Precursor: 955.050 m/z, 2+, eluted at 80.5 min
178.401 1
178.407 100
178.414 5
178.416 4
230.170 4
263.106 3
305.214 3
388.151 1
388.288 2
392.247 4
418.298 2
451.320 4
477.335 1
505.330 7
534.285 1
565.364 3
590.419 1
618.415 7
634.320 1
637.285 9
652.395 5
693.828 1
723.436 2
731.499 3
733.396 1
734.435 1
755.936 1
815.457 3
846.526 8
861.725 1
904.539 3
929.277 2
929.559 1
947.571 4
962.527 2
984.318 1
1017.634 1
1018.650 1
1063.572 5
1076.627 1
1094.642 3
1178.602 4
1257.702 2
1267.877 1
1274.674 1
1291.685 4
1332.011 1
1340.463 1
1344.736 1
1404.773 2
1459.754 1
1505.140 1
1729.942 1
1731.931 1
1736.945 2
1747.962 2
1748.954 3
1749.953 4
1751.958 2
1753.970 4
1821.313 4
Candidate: (+304.21)-SLIIN(+0.98)TFYSNK(+304.21)
Conf.: 0.99
Modified residues: a TMTpro tag on the N-terminus, deamidation on N5 and a TMTpro tag on K11
Molecular formula: C76[13C]14H143N15[15N]4O25
Calculated mass: 1908.0854 Da
Bond coverage: 10 of 10
Precursor neutral mass: 1908.085 Da
Matched peaks: 305.214 (cleaved tag); 392.247 (b1); 451.320 (y1); 477.335 (a2); 505.330 (b2); 565.364 (y2); 590.419 (a3); 618.415 (b3); 652.395 (y3); 731.499 (b4); 815.457 (y4); 846.526 (b5); 929.559 (b6-H2O); 947.571 (b6); 962.527 (y5); 1063.572 (y6); 1076.627 (b7-H2O); 1094.642 (b7); 1178.602 (y7); 1257.702 (b8); 1291.685 (y8); 1344.736 (b9); 1404.773 (y9)

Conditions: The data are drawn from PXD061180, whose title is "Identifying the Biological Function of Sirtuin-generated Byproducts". The sample is from Homo sapiens. Experimental condition: strain: HCT116; material: cell lysate; extract: soluble fraction after 48-58 °C heat gradient; multiplexed treatments: water control, O-acetyl-ADP-ribose, ADP-ribose, nicotinamide, NAD, AMP (1 mM each). Digestion of the proteins employed trypsin. MS2 spectra: HCD, acquired on Orbitrap Fusion Lumos.